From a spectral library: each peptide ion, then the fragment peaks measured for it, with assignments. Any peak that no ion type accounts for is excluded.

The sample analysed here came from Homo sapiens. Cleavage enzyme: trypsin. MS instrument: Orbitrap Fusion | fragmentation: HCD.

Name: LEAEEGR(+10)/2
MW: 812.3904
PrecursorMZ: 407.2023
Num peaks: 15
185.127 35 y1
225.123 13 b2-H2O
241.081 14 int EE-H2O
242.149 12 y2
259.092 8 int EE
314.170 49 b3
341.655 23 y6-H2O²⁺
425.200 8 b4-H2O
443.213 26 b4
554.245 17 b5-H2O
571.275 8 y5
572.255 100 b5
682.297 25 y6-H2O
683.281 71 y6-NH3
700.312 50 y6
Confidence: 0.95